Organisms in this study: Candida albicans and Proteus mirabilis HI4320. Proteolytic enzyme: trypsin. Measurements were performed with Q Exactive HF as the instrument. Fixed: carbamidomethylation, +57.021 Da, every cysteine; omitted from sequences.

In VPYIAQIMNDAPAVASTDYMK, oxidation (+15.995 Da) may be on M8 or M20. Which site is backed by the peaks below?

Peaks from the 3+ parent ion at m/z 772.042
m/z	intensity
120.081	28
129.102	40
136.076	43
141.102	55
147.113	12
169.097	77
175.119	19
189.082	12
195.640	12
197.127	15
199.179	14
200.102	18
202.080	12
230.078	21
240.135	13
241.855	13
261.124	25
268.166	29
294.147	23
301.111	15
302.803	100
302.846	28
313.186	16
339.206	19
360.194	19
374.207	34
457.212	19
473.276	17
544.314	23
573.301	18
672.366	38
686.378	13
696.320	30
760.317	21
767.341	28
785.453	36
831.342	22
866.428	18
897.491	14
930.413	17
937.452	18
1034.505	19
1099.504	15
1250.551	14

M20 is the modified position, so the peptide reads VPYIAQIMNDAPAVASTDYM(ox)K. Judged by y2 at 294.147, y6 at 760.317 and y7 at 831.342, the fit is to M20 and not to M8.

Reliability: very high
Fragment matches:
mz,ion
129.102,y1-H2O
136.076,Imm-Y
147.113,y1
197.127,b2
240.135,APA internal
268.166,PAV internal
294.147,y2
313.186,IAQ internal
360.194,b3
374.207,PYI internal
457.212,y3
473.276,b4
544.314,b5
573.301,PYIAQ internal
672.366,b6
696.320,y6-CH4SO
760.317,y6
785.453,b7
831.342,y7
866.428,y8-CH4SO
930.413,y8
1099.504,y20-NH3(2+)